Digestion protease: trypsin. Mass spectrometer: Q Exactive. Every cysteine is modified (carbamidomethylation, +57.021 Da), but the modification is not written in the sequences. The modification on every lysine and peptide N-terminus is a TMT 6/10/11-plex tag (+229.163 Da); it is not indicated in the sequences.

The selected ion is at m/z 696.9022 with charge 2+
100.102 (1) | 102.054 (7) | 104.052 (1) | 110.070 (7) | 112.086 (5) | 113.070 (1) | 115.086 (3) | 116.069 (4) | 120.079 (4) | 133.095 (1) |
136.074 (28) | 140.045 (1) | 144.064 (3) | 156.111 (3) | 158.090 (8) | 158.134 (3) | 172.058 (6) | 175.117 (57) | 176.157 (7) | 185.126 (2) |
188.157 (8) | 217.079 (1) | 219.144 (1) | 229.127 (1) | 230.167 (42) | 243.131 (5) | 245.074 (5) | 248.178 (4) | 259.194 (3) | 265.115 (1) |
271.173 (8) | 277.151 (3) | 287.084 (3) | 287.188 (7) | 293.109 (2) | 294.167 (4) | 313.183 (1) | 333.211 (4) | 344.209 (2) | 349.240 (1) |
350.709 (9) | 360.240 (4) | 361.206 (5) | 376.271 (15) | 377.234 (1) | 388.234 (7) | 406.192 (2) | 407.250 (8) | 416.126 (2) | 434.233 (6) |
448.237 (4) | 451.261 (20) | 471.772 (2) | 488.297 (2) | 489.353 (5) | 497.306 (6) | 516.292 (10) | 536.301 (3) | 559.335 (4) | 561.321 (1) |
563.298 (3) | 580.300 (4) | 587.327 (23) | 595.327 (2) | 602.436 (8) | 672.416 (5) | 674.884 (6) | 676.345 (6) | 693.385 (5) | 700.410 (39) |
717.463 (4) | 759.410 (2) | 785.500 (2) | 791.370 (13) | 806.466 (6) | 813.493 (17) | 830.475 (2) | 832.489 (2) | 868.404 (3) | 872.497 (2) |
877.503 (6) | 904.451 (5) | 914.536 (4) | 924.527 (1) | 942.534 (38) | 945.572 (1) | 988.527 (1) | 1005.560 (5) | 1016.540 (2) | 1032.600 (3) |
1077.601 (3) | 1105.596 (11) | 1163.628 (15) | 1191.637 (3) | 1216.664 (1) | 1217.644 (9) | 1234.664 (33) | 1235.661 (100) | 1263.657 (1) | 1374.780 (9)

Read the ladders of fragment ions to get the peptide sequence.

The precursor sits at m/z 696.9022 with charge 2+, so the neutral mass is 1391.790 Da.

The y series is read from the C-terminus and starts from water plus a proton (19.018):
y1 175.117: +156.099 = R
y3 451.261: +276.144 = maybe L/I + Y; order not shown
y4 580.300: +129.039 = E
y5 693.385: +113.085 = L/I
y6 806.466: +113.081 = L/I
y7 877.503: +71.037 = A
y8 1005.560: +128.057 = Q
MH+ minus the last y ion: 387.24 = maybe A + S, or G + T, after taking off the terminal +229.16; order not shown

b series (read from the N-terminus; start 1.007, a proton):
b1 287.188: +286.181 = G with the terminal +229.16
b2 388.234: +101.046 = T
b3 516.292: +128.058 = Q
b4 587.327: +71.035 = A
b5 700.410: +113.083 = L/I
b6 813.493: +113.083 = L/I
b7 942.534: +129.041 = E
b8 1105.596: +163.062 = Y
From the final b ion to the whole peptide (MH+ minus water): 269.19 = maybe L/I + R; order not shown

The complement of y 175.117 lies 113.09 from b 1105.596: L/I

matched_peptide = GTQALLEYLR; calculated_mass = 1391.798 Da. The mass differences alone cannot distinguish L from I.

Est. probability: 99%
Fragment matches: E immonium at 102.054, R-NH3 immonium at 112.086, Y immonium at 136.074, y(1)-NH3 at 158.090, y(1) at 175.117, internal AL at 185.126, whole tag at 230.167, internal LE at 243.131, a(1) at 259.194, internal EY-CO at 265.115, y(2)-NH3 at 271.173, internal YL at 277.151, b(1) at 287.188, internal EY at 293.109, internal QAL at 313.183, a(2) at 360.240, b(2) at 388.234, internal LEY at 406.192, y(3)-NH3 at 434.233, y(3) at 451.261, a(3) at 488.297, b(3) at 516.292, a(4) at 559.335, y(4) at 580.300, b(4) at 587.327, a(5) at 672.416, y(5) at 693.385, b(5) at 700.410, a(6) at 785.500, y(6) at 806.466, b(6) at 813.493, y(7) at 877.503, a(7) at 914.536, b(7)-H2O at 924.527, b(7) at 942.534, y(8)-NH3 at 988.527, y(8) at 1005.560, a(8) at 1077.601, b(8) at 1105.596